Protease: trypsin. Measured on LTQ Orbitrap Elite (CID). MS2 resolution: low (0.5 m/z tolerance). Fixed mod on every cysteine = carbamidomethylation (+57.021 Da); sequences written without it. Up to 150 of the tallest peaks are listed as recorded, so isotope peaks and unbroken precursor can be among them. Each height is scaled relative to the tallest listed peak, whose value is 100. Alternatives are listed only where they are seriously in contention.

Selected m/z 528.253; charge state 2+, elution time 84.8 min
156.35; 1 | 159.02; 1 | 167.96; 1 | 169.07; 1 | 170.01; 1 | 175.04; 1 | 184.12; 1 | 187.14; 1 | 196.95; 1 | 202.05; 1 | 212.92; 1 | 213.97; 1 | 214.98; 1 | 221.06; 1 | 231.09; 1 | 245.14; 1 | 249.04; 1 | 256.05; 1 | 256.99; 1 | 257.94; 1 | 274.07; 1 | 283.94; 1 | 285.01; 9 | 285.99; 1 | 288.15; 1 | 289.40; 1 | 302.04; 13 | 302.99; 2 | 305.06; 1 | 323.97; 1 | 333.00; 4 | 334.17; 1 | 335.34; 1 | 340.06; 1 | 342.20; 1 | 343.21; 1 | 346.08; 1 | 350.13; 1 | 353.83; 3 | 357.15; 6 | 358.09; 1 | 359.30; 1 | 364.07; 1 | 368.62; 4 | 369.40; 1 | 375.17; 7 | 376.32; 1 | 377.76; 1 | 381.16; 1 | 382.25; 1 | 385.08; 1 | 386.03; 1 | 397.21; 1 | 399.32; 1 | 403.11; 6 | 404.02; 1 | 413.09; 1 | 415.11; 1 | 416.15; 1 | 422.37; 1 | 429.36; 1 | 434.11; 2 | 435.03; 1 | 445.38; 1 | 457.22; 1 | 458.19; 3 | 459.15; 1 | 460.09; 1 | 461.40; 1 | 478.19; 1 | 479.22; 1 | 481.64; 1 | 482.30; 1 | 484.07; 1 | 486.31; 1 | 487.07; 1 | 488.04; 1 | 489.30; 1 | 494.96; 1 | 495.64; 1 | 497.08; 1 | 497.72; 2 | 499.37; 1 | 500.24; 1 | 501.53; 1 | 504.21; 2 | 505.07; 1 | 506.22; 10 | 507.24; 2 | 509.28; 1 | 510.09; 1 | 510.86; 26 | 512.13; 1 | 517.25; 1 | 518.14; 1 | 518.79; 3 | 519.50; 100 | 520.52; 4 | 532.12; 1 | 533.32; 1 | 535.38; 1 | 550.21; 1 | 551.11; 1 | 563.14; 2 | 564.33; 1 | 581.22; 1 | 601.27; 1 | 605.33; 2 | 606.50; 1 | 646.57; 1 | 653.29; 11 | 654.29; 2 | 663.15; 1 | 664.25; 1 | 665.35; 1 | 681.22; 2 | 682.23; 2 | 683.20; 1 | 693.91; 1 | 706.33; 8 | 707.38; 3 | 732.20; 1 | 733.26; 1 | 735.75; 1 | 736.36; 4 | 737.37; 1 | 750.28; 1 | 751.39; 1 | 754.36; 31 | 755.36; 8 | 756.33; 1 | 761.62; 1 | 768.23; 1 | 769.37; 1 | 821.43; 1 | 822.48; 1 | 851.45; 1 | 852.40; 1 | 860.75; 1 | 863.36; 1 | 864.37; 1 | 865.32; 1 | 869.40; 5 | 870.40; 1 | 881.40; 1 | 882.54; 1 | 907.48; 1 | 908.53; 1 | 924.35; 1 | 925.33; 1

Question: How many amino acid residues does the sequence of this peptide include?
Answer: The peptide has 8 residues.

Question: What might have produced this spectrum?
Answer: WDTFMSLR
Estimated probability: 0.99

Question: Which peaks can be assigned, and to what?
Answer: b2-NH3 285.01 | b2 302.04 | y3-H2O 357.15 | y3-H2O isotope 358.09 | y6-H2O 2+ 368.62 | b3 403.11 | b3 isotope 404.02 | y4 506.22 | y4 isotope 507.24 | p-H2O 2+ 519.50 | y5 653.29 | y5 isotope 654.29 | b5 681.22 | y6-H2O 736.36 | y6-H2O isotope 737.37 | y6 754.36 | y6 isotope 755.36 | y7 869.40 | y7 isotope 870.40

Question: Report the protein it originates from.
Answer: Isoleucine--tRNA ligase (ileS, A0A7V9Z528), residues 801 to 808.

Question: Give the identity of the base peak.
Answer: Peak at m/z 519.50, assigned p-H2O 2+: the whole peptide after loss of water.